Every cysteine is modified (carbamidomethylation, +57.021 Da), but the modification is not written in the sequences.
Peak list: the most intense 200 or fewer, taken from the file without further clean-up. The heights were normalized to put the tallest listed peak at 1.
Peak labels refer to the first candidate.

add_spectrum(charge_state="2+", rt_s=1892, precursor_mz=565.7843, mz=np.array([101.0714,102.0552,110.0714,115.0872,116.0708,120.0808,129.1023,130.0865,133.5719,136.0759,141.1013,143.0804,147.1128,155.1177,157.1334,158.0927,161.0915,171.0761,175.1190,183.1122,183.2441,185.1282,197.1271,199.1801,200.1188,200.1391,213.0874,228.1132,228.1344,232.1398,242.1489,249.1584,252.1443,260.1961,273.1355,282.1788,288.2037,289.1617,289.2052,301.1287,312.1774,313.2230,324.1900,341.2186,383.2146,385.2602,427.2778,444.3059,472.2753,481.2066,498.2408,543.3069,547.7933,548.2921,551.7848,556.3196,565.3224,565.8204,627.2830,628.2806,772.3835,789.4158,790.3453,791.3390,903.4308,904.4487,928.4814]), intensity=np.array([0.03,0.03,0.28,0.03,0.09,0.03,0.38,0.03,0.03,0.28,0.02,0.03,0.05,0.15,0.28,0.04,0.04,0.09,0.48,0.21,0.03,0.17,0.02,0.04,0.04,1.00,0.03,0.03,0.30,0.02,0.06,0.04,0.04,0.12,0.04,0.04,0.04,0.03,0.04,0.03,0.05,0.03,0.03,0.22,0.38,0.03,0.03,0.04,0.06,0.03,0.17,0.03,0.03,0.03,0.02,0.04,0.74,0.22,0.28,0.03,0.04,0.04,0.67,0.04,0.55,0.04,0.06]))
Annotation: 102.0552 Imm-E, 110.0714 Imm-H, 136.0759 Imm-Y, 158.0927 y1-17, 175.1190 y1, 200.1391 a2, 228.1344 b2, 312.1774 y2, 313.2230 a3, 324.1900 b3-17, 341.2186 b3, 383.2146 y3, 498.2408 y4, 627.2830 y5, 628.2806 y5+i, 790.3453 y6, 903.4308 y7
Putative IDs:
- NLLYEDAHR (prob. 0.99)
Monoisotopic mass: 1129.5516 Da; Precursor error: +2.1 ppm; Bonds covered: 7 of 8

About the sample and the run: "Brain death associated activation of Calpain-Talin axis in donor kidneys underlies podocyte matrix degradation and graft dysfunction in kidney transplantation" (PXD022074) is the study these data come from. Derived from Homo sapiens. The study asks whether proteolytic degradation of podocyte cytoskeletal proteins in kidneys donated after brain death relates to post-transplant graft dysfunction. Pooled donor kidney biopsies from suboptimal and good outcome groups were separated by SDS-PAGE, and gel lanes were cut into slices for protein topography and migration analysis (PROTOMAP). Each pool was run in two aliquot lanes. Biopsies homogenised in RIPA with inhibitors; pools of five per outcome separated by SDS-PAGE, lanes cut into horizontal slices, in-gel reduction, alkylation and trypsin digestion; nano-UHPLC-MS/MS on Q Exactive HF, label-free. Recorded for this sample: run type: fraction series; material: kidney cortex biopsy, pooled; fraction: gel slice 06. Peptides were generated by digestion with trypsin. Instrument for these spectra: Q Exactive HF.